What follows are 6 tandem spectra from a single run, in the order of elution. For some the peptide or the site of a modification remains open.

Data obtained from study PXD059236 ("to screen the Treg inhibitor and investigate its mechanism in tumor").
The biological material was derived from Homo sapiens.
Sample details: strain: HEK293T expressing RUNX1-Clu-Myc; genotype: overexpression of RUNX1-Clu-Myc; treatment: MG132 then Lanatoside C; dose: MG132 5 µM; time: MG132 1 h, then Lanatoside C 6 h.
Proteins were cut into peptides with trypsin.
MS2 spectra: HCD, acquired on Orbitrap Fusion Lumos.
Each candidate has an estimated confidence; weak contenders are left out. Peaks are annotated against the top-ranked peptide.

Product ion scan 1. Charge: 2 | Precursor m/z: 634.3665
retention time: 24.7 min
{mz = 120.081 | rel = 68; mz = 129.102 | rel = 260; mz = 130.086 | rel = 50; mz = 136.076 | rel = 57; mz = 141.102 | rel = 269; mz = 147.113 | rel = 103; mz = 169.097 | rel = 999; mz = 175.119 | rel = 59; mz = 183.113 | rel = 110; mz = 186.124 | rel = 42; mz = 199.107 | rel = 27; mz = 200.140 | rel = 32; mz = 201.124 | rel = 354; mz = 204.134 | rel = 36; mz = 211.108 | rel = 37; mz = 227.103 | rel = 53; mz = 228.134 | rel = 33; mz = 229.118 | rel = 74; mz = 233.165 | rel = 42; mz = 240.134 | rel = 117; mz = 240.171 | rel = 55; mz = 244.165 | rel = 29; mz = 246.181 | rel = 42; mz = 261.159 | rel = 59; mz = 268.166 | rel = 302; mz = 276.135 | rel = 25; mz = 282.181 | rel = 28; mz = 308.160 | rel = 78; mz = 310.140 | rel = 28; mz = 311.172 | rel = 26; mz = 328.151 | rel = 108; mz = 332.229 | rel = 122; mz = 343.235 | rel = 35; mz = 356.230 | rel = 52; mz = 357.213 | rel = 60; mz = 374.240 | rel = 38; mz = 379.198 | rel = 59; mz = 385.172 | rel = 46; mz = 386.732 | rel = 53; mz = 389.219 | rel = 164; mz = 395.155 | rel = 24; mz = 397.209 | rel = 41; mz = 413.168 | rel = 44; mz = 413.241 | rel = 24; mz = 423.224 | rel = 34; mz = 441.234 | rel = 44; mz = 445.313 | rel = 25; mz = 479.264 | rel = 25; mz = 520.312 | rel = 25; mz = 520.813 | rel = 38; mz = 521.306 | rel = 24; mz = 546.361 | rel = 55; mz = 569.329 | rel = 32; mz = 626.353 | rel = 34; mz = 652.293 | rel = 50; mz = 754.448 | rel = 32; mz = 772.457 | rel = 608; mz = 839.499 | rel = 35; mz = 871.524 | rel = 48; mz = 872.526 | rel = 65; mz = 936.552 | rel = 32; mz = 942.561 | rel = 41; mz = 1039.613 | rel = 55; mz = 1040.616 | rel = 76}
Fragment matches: 772.457 -> y6; 201.124 -> a2; 268.166 -> VPA internal; 129.102 -> y1-18; 332.229 -> y2; 328.151 -> PET internal; 147.113 -> y1; 308.160 -> b3-18; 229.118 -> b2; 379.198 -> b4-18; 546.361 -> y4; 1039.613 -> y9; 386.732 -> y6^2+; 130.086 -> y1-17; 871.524 -> y7; 441.234 -> PETL internal; 942.561 -> y8; 397.209 -> b4; 211.108 -> b2-18; 626.353 -> PETLK[Carbamidomethyl] internal; 754.448 -> y6-18; 310.140 -> PET-18 internal; 520.312 -> y9^2+; 445.313 -> y3
First choice: EVPAVPETLK[Carbamidomethyl]K
Conf.: 75%
Lower-ranked matches: nothing close
Precursor neutral mass: 1266.718 Da

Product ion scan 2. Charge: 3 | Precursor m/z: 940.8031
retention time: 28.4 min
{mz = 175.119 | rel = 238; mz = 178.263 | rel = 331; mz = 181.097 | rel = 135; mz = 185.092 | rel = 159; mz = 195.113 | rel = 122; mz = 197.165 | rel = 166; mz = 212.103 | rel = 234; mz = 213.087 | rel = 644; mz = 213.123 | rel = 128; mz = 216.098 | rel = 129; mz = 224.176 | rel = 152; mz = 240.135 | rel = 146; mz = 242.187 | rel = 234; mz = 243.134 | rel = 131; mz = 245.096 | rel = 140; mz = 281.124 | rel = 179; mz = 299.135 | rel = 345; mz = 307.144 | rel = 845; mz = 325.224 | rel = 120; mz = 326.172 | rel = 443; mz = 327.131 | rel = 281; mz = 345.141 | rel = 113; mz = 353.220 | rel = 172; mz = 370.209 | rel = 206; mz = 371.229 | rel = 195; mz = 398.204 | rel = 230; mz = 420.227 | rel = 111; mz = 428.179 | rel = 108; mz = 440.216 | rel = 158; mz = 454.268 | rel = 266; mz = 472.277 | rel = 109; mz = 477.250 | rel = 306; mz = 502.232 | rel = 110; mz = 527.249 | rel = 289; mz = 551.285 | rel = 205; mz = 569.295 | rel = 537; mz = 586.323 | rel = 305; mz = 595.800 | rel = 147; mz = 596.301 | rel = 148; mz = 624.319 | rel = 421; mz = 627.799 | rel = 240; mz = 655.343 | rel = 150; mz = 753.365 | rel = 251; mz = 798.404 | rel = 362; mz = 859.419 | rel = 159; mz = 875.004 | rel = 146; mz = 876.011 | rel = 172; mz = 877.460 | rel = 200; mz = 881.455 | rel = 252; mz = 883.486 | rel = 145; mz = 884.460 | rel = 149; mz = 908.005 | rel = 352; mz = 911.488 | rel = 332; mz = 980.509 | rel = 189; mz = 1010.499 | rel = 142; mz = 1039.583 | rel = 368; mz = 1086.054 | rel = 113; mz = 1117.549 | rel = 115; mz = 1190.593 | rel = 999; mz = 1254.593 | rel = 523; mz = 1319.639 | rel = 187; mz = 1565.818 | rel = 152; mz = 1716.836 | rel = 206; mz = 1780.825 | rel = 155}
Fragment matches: 1190.593 -> y10-64; 307.144 -> y2; 213.087 -> PD internal; 569.295 -> b5-17; 1254.593 -> y10; 326.172 -> PDI internal; 624.319 -> y5; 1039.583 -> b9; 798.404 -> b7; 299.135 -> PSN internal; 911.488 -> b8; 477.250 -> y4; 586.323 -> b5; 527.249 -> PSNVE internal; 327.131 -> NPD internal; 454.268 -> b4-18; 881.455 -> y7; 753.365 -> y6; 627.799 -> y10^2+; 242.187 -> b2; 212.103 -> NP internal; 398.204 -> PSNV internal; 1716.836 -> y15-64; 371.229 -> b3; 1319.639 -> y11-64; 281.124 -> PSN-18 internal; 353.220 -> b3-18; 185.092 -> PS internal; 440.216 -> NPDI internal; 1780.825 -> y15; 224.176 -> b2-18; 1565.818 -> b14; 596.301 -> y10-64^2+ isotope; 595.800 -> y10-64^2+; 883.486 -> a8; 1010.499 -> y8; 245.096 -> PM[Oxidation] internal; 243.134 -> LE internal; 216.098 -> TN internal; 1117.549 -> y19^2+; 345.141 -> ETN internal; 420.227 -> y3; 502.232 -> PM[Oxidation]EK internal; 472.277 -> b4; 428.179 -> TNPD internal
First choice: KLETNPDIKPSNVEPM[Oxidation]EKEFGLC[Carbamidomethyl]K picked at isotope +1
Conf.: 95%
Lower-ranked matches: nothing close
Bond coverage: 15 of 23; Precursor neutral mass: 2819.387 Da (M+1 peak)

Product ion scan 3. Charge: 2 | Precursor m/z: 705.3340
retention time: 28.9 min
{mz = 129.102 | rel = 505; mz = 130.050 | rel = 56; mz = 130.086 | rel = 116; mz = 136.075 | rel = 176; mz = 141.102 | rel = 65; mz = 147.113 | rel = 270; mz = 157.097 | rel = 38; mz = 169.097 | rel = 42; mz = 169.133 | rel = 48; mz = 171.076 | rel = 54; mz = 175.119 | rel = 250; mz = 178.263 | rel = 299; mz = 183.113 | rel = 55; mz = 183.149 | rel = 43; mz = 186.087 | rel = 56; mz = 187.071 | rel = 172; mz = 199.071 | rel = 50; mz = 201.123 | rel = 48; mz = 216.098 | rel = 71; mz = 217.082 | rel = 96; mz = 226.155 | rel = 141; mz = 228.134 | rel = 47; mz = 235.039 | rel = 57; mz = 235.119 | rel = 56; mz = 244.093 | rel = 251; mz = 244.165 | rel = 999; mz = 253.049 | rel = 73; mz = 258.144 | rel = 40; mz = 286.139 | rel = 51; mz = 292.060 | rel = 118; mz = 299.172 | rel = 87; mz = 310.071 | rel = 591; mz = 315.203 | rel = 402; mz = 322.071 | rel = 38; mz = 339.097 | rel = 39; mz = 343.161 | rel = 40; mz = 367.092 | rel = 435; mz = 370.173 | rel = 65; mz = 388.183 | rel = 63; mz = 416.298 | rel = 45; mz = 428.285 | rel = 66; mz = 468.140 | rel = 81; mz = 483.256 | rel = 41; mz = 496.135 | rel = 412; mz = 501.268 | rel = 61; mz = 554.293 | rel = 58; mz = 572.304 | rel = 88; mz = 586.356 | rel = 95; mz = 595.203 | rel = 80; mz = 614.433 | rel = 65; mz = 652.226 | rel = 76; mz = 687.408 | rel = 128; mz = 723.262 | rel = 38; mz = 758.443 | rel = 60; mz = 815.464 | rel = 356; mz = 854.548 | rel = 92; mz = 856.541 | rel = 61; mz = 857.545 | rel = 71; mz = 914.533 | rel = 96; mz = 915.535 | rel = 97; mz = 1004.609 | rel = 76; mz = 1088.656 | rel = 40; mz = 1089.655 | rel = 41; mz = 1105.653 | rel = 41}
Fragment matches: 244.165 -> y2; 310.071 -> b3; 129.102 -> y1-18; 367.092 -> b4; 496.135 -> b5; 315.203 -> y3; 815.464 -> y9; 147.113 -> y1; 244.093 -> GGE internal; 187.071 -> GE internal; 226.155 -> y2-18; 687.408 -> y7; 292.060 -> b3-18; 130.086 -> y1-17; 915.535 -> y10 isotope; 914.533 -> y10; 586.356 -> y6; 468.140 -> a5; 595.203 -> b6; 652.226 -> b7; 253.049 -> b2; 216.098 -> TGG internal; 428.285 -> y4; 141.102 -> AP-28 internal; 758.443 -> y8; 235.039 -> b2-18; 286.139 -> GEV internal; 228.134 -> VGA internal; 169.097 -> AP internal; 343.161 -> GGEV internal; 339.097 -> a4; 723.262 -> b8; 157.097 -> VG internal
First choice: C[Trioxidation]TGGEVGATSALAPK
Conf.: 85%
Lower-ranked matches: nothing close
Bond coverage: 12 of 14; Precursor neutral mass: 1408.653 Da

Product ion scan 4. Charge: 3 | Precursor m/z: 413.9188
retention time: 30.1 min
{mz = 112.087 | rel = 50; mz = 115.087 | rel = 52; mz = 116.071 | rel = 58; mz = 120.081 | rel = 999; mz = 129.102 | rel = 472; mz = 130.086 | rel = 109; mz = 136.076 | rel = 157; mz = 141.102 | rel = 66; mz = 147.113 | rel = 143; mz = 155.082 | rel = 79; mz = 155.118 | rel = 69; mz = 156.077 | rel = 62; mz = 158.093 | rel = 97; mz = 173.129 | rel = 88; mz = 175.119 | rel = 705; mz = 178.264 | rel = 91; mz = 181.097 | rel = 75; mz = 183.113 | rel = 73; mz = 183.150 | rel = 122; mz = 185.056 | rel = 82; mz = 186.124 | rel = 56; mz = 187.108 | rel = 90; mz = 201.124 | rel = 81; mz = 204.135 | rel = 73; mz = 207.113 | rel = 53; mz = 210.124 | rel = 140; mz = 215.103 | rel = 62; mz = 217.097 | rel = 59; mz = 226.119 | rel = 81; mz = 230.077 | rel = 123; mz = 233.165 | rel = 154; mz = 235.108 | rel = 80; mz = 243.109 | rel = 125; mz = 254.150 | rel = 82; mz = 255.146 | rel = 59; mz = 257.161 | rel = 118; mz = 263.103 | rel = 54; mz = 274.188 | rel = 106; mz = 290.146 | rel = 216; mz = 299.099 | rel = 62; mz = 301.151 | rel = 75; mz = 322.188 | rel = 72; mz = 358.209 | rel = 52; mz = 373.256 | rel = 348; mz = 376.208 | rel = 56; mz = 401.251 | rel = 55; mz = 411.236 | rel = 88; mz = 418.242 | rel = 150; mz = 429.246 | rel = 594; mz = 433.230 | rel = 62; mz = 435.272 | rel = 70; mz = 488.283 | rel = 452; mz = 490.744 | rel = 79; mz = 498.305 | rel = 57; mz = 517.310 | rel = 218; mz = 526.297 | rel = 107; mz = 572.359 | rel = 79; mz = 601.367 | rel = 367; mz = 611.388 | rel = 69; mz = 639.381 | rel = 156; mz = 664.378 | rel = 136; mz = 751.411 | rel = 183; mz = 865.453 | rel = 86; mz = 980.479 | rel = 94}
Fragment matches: 175.119 -> y1; 429.246 -> b5; 488.283 -> y4; 601.367 -> y5; 373.256 -> y3; 639.381 -> b7; 257.161 -> y2-17; 526.297 -> b6; 274.188 -> y2; 158.093 -> y1-17; 411.236 -> b5-18; 301.151 -> TGAA internal; 611.388 -> a7; 498.305 -> a6; 401.251 -> a5; 358.209 -> b4; 112.087 -> Imm-R-17
First choice: KTGAAPIIDVVR
Conf.: 99%
Lower-ranked matches: nothing close
Bond coverage: 8 of 11; Precursor neutral mass: 1238.735 Da

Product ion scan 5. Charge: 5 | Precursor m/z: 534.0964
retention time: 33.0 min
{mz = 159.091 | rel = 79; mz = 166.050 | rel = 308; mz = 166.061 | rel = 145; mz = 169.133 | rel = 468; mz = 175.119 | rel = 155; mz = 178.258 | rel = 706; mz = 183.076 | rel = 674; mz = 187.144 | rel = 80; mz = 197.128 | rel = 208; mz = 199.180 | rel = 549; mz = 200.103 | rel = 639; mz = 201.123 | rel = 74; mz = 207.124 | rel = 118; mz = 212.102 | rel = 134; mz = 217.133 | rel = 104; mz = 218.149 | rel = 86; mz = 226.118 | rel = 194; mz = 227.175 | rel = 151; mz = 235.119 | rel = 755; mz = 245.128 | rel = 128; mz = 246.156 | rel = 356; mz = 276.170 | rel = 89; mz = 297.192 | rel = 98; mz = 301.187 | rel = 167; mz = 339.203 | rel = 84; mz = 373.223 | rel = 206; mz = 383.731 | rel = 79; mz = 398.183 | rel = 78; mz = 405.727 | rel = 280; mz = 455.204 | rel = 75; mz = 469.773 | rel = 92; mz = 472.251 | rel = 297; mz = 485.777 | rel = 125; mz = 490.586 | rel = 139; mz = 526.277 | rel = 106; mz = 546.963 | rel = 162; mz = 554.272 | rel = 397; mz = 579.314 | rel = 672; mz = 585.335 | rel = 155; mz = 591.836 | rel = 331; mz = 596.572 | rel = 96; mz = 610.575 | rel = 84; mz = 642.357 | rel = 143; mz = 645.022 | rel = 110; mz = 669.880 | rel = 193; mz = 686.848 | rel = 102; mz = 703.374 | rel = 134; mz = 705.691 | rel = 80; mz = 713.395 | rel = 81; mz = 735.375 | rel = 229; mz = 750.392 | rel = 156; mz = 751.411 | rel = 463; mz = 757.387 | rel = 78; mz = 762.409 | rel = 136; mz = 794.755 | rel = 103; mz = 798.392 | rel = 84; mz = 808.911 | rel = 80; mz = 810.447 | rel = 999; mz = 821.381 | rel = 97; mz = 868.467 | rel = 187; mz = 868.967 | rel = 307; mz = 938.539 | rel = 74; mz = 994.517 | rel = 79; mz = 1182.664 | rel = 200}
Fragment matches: 199.180 -> a2; 735.375 -> y13^2+; 227.175 -> b2; 490.586 -> y13^3+; 762.409 -> y21^3+; 703.374 -> y13-64^2+; 794.755 -> y22^3+; 686.848 -> y12^2+; 821.381 -> y7; 218.149 -> y2; 808.911 -> y14^2+; 757.387 -> y7-64; 201.123 -> y2-17
First choice: ILGPGLNKAGKFPSLLTHNENM[Oxidation]VAK picked at isotope +1
Conf.: 85%
Lower-ranked matches: nothing close
Bond coverage: 8 of 24; Precursor neutral mass: 2665.446 Da (M+1 peak)

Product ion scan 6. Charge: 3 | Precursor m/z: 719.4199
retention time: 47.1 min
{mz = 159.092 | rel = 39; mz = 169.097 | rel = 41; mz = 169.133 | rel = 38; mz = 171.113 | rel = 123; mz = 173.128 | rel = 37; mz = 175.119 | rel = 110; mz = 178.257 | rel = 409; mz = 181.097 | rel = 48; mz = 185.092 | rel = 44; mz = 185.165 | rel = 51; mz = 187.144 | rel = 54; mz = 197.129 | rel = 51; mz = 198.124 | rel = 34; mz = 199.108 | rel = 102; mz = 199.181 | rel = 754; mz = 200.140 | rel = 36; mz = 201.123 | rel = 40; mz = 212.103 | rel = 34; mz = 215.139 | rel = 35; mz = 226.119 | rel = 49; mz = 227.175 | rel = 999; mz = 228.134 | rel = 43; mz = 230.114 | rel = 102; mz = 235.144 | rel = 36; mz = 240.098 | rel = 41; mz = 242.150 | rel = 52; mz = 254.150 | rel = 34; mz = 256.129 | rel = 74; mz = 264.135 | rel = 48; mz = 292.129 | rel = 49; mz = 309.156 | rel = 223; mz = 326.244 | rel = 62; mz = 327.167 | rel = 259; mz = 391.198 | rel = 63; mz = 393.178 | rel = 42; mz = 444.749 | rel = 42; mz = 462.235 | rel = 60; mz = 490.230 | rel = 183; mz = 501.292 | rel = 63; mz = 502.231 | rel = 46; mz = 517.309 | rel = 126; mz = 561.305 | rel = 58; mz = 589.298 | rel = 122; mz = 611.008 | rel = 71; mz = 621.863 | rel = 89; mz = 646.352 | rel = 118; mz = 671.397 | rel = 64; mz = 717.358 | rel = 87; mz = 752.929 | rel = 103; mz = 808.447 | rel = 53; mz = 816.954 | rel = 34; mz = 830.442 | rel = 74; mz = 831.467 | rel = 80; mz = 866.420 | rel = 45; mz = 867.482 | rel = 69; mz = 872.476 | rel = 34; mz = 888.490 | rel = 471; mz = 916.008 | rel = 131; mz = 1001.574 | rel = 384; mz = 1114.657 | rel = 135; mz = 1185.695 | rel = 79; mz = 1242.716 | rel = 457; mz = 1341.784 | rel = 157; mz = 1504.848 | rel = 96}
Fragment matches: 227.175 -> b2; 199.181 -> a2; 888.490 -> y8; 1242.716 -> y12; 1001.574 -> y9; 327.167 -> PTQ internal; 309.156 -> PTQ-18 internal; 490.230 -> PTQY internal; 1341.784 -> y13; 1114.657 -> y10; 916.008 -> y17^2+; 517.309 -> y5; 171.113 -> IG internal; 589.298 -> PTQYV internal; 646.352 -> y6; 175.119 -> y1; 752.929 -> y14^2+; 230.114 -> TQ internal; 199.108 -> PT internal; 1504.848 -> y14; 621.863 -> y12^2+; 831.467 -> y7; 1185.695 -> y11; 611.008 -> y17^3+; 867.482 -> y16^2+; 671.397 -> y13^2+; 391.198 -> QYV internal; 501.292 -> y9^2+; 326.244 -> b3; 187.144 -> TI-28 internal; 808.447 -> y15-17^2+; 242.150 -> GAI internal; 197.129 -> VP internal; 292.129 -> QY internal; 181.097 -> PT-18 internal; 264.135 -> QY-28 internal; 228.134 -> VGA internal; 444.749 -> y8^2+; 393.178 -> TQY internal; 169.133 -> VP-28 internal; 215.139 -> TI internal; 212.103 -> TQ-18 internal; 816.954 -> y15^2+
First choice: LLVPTQYVGAIIGK[Carbamidomethyl]EGATIR
Conf.: 90%
Lower-ranked matches: nothing close
Bond coverage: 15 of 19; Precursor neutral mass: 2155.238 Da